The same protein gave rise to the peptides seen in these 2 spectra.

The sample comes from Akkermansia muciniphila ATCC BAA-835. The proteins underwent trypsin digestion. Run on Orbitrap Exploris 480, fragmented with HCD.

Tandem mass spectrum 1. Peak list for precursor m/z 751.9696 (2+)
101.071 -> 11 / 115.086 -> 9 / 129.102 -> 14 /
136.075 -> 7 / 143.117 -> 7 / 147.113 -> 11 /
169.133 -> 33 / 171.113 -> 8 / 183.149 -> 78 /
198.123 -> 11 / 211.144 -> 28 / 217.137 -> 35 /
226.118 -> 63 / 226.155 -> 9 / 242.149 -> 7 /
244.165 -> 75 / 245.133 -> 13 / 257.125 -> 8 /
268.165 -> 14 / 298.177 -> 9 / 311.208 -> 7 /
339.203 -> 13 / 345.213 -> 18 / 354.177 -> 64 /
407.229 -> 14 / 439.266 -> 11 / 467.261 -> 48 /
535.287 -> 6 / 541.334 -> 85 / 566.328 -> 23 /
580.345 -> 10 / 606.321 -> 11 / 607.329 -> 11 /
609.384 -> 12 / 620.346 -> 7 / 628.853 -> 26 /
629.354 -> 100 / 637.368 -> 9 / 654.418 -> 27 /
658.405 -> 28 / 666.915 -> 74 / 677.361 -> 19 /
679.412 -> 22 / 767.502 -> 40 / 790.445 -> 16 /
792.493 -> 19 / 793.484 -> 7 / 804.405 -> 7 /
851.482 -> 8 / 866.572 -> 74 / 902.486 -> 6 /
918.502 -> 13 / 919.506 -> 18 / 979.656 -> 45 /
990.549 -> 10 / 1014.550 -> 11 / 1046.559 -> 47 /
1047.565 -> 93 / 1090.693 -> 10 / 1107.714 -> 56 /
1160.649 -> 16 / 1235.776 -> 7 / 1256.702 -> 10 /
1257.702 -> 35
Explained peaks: 101.071 [imm Q], 129.102 [y(1)-H2O], 143.117 [a(2)], 147.113 [y(1)], 171.113 [b(2)], 226.155 [y(2)-H2O], 244.165 [y(2)], 268.165 [b(3)], 298.177 [int(PVT)], 345.213 [y(3)], 354.177 [int(PQQ)], 467.261 [int(PQQI)], 541.334 [y(5)], 566.328 [int(PQQIV)], 609.384 [y(11)-H2O(2+)], 620.346 [b(6)-NH3], 637.368 [b(6)], 654.418 [y(6)], 658.405 [y(12)-NH3(2+)], 666.915 [y(12)(2+)], 679.412 [int(PQQIVI)], 767.502 [y(7)], 866.572 [y(8)], 979.656 [y(9)], 1090.693 [y(10)-NH3], 1107.714 [y(10)], 1235.776 [y(11)]
Top hit: VAPQQIVIIPVTPK
Confidence in the match: secure, 99%
Alternatives: -

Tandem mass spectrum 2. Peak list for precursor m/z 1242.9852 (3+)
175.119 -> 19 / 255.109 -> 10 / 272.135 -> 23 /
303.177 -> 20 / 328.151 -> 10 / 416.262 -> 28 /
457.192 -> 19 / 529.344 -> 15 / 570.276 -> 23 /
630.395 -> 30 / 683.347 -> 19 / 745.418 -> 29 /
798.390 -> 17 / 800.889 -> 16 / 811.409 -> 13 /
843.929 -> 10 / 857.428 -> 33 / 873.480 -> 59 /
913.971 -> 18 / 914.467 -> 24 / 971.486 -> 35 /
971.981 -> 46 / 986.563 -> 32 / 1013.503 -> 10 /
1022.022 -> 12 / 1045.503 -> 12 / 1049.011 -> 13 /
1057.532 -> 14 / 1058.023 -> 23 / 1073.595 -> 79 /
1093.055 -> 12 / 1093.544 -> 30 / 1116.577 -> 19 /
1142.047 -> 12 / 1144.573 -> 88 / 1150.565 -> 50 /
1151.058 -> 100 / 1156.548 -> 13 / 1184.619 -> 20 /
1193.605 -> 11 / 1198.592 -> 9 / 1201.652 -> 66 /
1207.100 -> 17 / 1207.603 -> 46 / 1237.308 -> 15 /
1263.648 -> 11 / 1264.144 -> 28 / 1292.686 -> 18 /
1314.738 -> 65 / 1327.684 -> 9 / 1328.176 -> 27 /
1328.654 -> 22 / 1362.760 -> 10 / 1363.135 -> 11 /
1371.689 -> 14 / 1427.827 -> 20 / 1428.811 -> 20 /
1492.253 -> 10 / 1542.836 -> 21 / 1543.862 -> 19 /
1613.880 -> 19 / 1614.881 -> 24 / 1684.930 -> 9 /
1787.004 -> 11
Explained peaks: 175.119 [y(1)], 255.109 [b(2)-NH3], 272.135 [b(2)], 303.177 [y(2)], 328.151 [int(PET)], 416.262 [y(3)], 457.192 [int(PETE)], 529.344 [y(4)], 570.276 [int(PETEL)], 630.395 [y(5)], 745.418 [y(6)], 800.889 [b(14)(2+)], 811.409 [b(7)], 857.428 [b(15)(2+)], 873.480 [y(7)], 913.971 [b(16)(2+)], 914.467 [b(16)(2+)+i], 971.486 [b(17)(2+)], 971.981 [b(17)(2+)+i], 986.563 [y(8)], 1013.503 [b(18)-NH3(2+)], 1022.022 [b(18)(2+)], 1045.503 [b(9)], 1049.011 [b(19)-NH3(2+)], 1057.532 [b(19)(2+)], 1073.595 [y(9)], 1093.055 [b(20)(2+)], 1116.577 [a(10)], 1142.047 [b(21)-NH3(2+)], 1144.573 [b(10)], 1150.565 [b(21)(2+)], 1151.058 [b(21)(2+)+i], 1184.619 [y(10)-NH3], 1198.592 [b(22)-NH3(2+)], 1201.652 [y(10)], 1207.100 [b(22)(2+)], 1207.603 [b(22)(2+)+i], 1237.308 [prec-NH3(3+)], 1263.648 [b(23)(2+)], 1264.144 [b(23)(2+)+i], 1314.738 [y(11)], 1327.684 [b(24)(2+)], 1328.176 [b(24)(2+)+i], 1427.827 [y(12)], 1542.836 [y(13)], 1613.880 [y(14)], 1614.881 [y(14)+i], 1684.930 [y(15)]
Top hit: DRPANEKSFVPETELIDTAADILQSIQDTLLQR
Confidence in the match: secure, 99%
Alternatives: -

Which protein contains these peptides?
Proline--tRNA ligase (proS, B2UL92).

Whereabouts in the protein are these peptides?
VAPQQIVIIPVTPK (302-315), DRPANEKSFVPETELIDTAADILQSIQDTLLQR (388-420).

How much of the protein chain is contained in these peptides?
The peptides include 47 of the 506 residues of the protein (9%).